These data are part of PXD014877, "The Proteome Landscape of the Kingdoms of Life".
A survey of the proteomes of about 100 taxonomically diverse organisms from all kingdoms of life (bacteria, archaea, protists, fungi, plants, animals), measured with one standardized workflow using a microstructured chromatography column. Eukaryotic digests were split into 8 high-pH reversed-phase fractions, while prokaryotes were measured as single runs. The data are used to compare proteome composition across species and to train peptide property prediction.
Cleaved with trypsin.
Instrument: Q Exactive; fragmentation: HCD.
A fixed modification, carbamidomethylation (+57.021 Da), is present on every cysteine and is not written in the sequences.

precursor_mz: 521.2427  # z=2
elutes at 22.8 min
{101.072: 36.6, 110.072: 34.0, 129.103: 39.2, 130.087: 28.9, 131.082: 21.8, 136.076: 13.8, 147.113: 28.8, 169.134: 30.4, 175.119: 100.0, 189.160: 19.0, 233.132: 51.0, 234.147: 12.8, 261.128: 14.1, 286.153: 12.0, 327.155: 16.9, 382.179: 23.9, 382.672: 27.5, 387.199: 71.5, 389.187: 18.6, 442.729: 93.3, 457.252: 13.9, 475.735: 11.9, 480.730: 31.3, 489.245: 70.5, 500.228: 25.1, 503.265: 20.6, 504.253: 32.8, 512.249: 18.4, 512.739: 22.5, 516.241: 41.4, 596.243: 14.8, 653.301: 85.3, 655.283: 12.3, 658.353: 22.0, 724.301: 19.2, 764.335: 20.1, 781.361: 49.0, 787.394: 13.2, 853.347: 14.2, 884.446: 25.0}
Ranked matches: {"M[+15.9949]LQHEPDR": "99%"}
Formula: C42H68N14O15S; Theoretical neutral mass: 1040.4709 Da; Explained intensity: 53%; Bonds covered: 5 of 7; Measured neutral mass: 1040.471 Da
Fragment ions: immonium Q = 101.07, immonium H = 110.07, y1 = 175.12, a2 = 233.13, b2 = 261.13, y5++ = 327.16, y6-H2O++ = 382.18, y6-NH3++ = 382.67, y3 = 387.20, b3 = 389.19, parent-CH4SO++ = 489.25, y4 = 516.24, y5 = 653.30, b5 = 655.28, y6-NH3 = 764.34, y6 = 781.36